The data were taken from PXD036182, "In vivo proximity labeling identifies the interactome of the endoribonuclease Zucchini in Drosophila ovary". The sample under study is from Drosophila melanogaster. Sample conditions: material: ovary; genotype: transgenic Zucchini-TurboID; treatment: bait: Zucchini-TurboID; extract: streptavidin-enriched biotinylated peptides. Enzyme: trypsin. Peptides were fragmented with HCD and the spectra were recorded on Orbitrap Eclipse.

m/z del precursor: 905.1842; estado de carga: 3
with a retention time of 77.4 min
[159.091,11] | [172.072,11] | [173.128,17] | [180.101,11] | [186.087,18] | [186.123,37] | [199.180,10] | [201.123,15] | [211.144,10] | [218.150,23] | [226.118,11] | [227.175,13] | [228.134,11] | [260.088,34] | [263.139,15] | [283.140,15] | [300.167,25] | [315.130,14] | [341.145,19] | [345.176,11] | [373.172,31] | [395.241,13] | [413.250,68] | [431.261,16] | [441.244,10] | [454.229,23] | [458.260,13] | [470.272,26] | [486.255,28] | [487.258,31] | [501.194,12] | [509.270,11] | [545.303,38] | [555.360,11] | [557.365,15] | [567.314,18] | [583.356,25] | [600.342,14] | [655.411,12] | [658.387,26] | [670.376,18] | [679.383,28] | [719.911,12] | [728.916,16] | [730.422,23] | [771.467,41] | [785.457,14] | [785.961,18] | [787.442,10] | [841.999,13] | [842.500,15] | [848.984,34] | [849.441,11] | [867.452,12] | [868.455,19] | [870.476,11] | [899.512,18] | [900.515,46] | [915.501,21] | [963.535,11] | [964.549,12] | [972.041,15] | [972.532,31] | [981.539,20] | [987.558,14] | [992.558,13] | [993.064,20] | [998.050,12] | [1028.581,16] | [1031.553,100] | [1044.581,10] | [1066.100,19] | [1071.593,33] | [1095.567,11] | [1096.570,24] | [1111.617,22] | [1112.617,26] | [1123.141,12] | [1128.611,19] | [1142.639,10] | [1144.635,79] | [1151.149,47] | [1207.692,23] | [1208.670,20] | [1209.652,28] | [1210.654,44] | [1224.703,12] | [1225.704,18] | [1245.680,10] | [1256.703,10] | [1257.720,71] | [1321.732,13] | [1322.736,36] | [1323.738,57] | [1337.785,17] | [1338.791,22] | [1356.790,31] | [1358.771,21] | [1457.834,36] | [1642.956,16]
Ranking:
- [Carbamidomethyl]-GGKIGLFGGAGVGKTVLIMELINNVAK - low
- GGK[Carbamidomethyl]IGLFGGAGVGKTVLIMELINNVAK - very low
Positional isomers that this scan does not fully resolve.
Neutral mass: 2712.531 Da
Ions assigned, assuming the first:
- b2, 172.072
- internal GGA, 186.087
- internal GK, 186.123
- internal LI-28, 199.180
- y2-17, 201.123
- y2, 218.150
- internal LI, 227.175
- internal IN, 228.134
- b3-17, 283.140
- b3, 300.167
- b4-18, 395.241
- b4, 413.250
- y4, 431.261
- internal INNV, 441.244
- b10(2+), 458.260
- b5, 470.272
- internal LIME, 487.258
- y5, 545.303
- a6, 555.360
- b6, 583.356
- y6, 658.387
- b15-18(2+), 670.376
- b15(2+), 679.383
- b16-18(2+), 719.911
- b16(2+), 728.916
- b7, 730.422
- y7, 771.467
- b17(2+), 785.457
- b17(2+) isotope, 785.961
- b8, 787.442
- b18(2+), 841.999
- b18(2+) isotope, 842.500
- p-17(3+), 899.512
- y8, 900.515
- b10, 915.501
- b20-17(2+), 963.535
- b20(2+), 972.041
- b11, 972.532
- y20(2+), 992.558
- y20(2+) isotope, 993.064
- b21(2+), 1028.581
- y9, 1031.553
- y21(2+), 1066.100
- b12, 1071.593
- b13, 1128.611
- y23-17(2+), 1142.639
- y10, 1144.635
- y23(2+), 1151.149
- y24(2+), 1207.692
- b14, 1256.703
- y11, 1257.720
- y12-18, 1338.791
- y12, 1356.790
- y13, 1457.834
- y15, 1642.956